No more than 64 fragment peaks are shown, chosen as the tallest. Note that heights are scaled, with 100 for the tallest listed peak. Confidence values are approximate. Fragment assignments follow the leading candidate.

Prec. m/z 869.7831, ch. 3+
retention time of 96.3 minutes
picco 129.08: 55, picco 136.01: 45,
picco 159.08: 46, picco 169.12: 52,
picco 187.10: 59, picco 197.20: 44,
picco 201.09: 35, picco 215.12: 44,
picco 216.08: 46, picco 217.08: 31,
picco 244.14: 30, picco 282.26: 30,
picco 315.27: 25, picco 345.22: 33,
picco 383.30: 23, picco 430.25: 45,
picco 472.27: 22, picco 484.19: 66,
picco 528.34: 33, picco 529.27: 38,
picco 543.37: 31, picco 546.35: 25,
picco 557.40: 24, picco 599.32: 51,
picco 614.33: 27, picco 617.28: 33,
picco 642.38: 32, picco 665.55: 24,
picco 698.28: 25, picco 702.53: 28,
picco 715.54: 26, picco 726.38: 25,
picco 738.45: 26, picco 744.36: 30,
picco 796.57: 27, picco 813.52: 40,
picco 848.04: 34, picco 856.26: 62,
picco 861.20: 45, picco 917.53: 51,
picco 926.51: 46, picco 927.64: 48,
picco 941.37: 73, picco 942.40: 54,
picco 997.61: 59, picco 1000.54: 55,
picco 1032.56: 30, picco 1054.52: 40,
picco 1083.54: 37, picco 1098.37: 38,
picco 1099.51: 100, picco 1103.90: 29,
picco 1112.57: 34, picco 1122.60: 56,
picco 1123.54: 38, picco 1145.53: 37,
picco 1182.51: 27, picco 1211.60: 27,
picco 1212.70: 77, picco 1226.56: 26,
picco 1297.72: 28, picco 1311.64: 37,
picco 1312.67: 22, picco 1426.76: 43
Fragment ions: 484.19 -> y4, 599.32 -> y5 +N(deam), 698.28 -> y6 +V, 813.52 -> y7 +D, 941.37 -> y9 +GA, 1054.52 -> y10 +I, 1182.51 -> y11 +Q, 1311.64 -> y12 +E, 997.61 -> y19^2, 665.55 -> y19^3, 187.10 -> b3^2 +TDR, 614.33 -> b5 +IQ, 926.51 -> b9, 1112.57 -> b10 +W, 345.22 -> a3, 159.08 -> W immonium, 942.40 -> y9 13C, 1312.67 -> y12 13C
What it could be:
1. TDRIQALAGWIAEQIGADVN(deam)HATR 0.98
Mods: deamidation on N20; Chemical formula: C112H179N35O37; Calculated mass: 2606.3201 Da; Error: +2.8 ppm; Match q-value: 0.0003; Measured neutral mass: 2606.327 Da

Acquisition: For digestion, trypsin was used. Tandem mass spectra were obtained on Orbitrap Fusion by means of HCD fragmentation. Fragment masses are of low resolution, good to about 0.5 m/z.